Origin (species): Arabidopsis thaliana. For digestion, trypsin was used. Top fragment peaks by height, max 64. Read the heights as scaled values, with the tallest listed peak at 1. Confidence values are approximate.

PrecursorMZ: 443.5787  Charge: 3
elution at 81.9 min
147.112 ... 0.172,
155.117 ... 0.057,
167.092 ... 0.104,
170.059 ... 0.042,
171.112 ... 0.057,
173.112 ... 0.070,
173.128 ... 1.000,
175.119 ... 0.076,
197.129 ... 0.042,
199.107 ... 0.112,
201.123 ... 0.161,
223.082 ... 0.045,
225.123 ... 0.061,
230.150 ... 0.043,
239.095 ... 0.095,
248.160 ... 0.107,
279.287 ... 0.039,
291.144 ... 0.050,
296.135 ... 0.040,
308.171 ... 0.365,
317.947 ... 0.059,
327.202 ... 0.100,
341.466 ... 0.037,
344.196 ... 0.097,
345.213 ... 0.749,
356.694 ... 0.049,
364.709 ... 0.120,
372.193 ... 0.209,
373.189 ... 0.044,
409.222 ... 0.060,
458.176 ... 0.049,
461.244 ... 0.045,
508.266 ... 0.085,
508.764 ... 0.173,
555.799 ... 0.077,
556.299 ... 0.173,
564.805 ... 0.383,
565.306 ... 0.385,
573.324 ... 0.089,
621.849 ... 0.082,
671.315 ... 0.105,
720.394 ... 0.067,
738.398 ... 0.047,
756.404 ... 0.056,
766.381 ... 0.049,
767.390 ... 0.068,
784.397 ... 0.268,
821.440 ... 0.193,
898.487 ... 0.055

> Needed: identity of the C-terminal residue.
Lysine, symbol K.

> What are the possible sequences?
SLLH[Carbamidomethyl]TFLDPTK
Assignment confidence: 90%

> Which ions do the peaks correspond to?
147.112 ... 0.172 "y1",
155.117 ... 0.057 "unassigned",
167.092 ... 0.104 "unassigned",
170.059 ... 0.042 "unassigned",
171.112 ... 0.057 "int PT-CO",
173.112 ... 0.070 "y3 2+",
173.128 ... 1.000 "a2",
175.119 ... 0.076 "unassigned",
197.129 ... 0.042 "unassigned",
199.107 ... 0.112 "int PT",
201.123 ... 0.161 "b2",
223.082 ... 0.045 "unassigned",
225.123 ... 0.061 "unassigned",
230.150 ... 0.043 "y2-H2O",
239.095 ... 0.095 "unassigned",
248.160 ... 0.107 "y2",
279.287 ... 0.039 "unassigned",
291.144 ... 0.050 "unassigned",
296.135 ... 0.040 "int H[Carbamidomethyl]T",
308.171 ... 0.365 "int LH[Carbamidomethyl]",
317.947 ... 0.059 "unassigned",
327.202 ... 0.100 "y3-H2O",
341.466 ... 0.037 "unassigned",
344.196 ... 0.097 "unassigned",
345.213 ... 0.749 "y3",
356.694 ... 0.049 "unassigned",
364.709 ... 0.120 "unassigned",
372.193 ... 0.209 "unassigned",
373.189 ... 0.044 "unassigned",
409.222 ... 0.060 "int LH[Carbamidomethyl]T",
458.176 ... 0.049 "unassigned",
461.244 ... 0.045 "unassigned",
508.266 ... 0.085 "y8 2+",
508.764 ... 0.173 "unassigned",
555.799 ... 0.077 "y9-H2O 2+",
556.299 ... 0.173 "y5-NH3",
564.805 ... 0.383 "y9 2+",
565.306 ... 0.385 "y9 2+ isotope",
573.324 ... 0.089 "y5",
621.849 ... 0.082 "unassigned",
671.315 ... 0.105 "unassigned",
720.394 ... 0.067 "y6",
738.398 ... 0.047 "b6-H2O",
756.404 ... 0.056 "b6",
766.381 ... 0.049 "unassigned",
767.390 ... 0.068 "unassigned",
784.397 ... 0.268 "unassigned",
821.440 ... 0.193 "y7",
898.487 ... 0.055 "unassigned"